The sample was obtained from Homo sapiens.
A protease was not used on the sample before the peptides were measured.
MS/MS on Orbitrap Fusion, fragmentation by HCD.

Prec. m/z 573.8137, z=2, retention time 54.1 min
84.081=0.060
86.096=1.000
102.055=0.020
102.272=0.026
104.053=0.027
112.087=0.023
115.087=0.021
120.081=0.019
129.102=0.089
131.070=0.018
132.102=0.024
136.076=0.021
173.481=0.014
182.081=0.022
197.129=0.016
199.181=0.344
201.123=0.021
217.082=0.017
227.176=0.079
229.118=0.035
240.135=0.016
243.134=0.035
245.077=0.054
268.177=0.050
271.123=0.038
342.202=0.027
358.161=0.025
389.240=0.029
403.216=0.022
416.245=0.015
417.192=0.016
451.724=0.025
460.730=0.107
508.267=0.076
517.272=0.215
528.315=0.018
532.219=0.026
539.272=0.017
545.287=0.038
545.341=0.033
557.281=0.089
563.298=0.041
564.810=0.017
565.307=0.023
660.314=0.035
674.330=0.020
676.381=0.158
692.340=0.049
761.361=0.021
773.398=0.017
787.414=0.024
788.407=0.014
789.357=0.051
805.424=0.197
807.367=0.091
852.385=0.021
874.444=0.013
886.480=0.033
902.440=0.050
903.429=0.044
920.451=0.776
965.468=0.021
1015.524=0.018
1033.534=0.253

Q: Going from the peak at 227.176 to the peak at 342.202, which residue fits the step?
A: Here the gap is 115.026, a match for aspartate (D) with its residue mass of 115.027.

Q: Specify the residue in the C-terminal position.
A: Leucine or isoleucine (L/I)

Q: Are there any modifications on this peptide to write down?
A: None.

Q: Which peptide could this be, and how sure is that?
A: ILDEMRKEL, very high

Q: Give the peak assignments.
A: 84.081 = imm. K-17 | 86.096 = imm. L/I | 102.055 = imm. E | 104.053 = imm. M | 112.087 = imm. R-17 | 132.102 = y1 | 199.181 = a2 | 201.123 = int. LD-28 | 217.082 = int. DE-28 | 227.176 = b2 | 229.118 = int. LD | 243.134 = y2-18 | 245.077 = int. DE | 342.202 = b3 | 358.161 = int. LDE | 389.240 = y3 | 403.216 = y6(2+) | 416.245 = int. MRK | 417.192 = int. EMR | 451.724 = y7-18(2+) | 460.730 = y7(2+) | 508.267 = b8(2+) | 517.272 = y8(2+) | 528.315 = y4-17 | 532.219 = int. DEMR | 545.287 = int. EMRK | 545.341 = y4 | 564.810 = prec-18(2+) | 565.307 = prec-18(2+) isotope | 676.381 = y5 | 787.414 = y6-18 | 805.424 = y6 | 886.480 = b7 | 902.440 = y7-18 | 903.429 = y7-17 | 920.451 = y7 | 1015.524 = b8 | 1033.534 = y8

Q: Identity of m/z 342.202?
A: The annotation at m/z 342.202 is b3, which stands for the first 3 residues (ILD), charge 1+.

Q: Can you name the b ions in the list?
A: b2, b3, b7 and b8.